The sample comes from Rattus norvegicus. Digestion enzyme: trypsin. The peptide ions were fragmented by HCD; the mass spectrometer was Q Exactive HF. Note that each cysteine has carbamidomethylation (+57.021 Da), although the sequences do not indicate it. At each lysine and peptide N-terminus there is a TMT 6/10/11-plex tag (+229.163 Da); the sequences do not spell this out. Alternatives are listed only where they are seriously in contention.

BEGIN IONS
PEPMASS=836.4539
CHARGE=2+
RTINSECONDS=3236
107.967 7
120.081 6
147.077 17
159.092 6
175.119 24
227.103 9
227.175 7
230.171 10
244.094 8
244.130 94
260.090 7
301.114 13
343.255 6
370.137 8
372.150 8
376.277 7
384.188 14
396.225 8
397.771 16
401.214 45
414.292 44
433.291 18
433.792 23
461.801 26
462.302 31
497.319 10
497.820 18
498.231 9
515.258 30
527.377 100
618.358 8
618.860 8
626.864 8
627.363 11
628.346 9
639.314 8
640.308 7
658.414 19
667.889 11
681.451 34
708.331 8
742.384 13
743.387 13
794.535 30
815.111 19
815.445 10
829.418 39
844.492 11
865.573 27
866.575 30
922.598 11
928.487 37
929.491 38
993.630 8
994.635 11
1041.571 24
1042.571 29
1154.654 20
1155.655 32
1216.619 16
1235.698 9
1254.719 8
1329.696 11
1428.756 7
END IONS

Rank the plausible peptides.
ALPFWNEEIVPQ
Match confidence: 0.98
Other contenders: none

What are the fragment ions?
* 244.13 = y(2)
* 414.29 = b(2)
* 658.41 = b(4)
* 147.08 = y(1)
* 1216.62 = b(8)
* 844.49 = b(5)
* 1329.70 = b(9)
* 230.17 = tag ion
* 227.10 = y(2)-NH3
* 159.09 = immonium W
* 120.08 = immonium F

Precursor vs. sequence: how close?
The calculated m/z is 836.4508, so the error is +3.7 ppm.

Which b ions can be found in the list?
b2, b4, b5, b8 and b9.

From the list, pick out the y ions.
y1 and y2.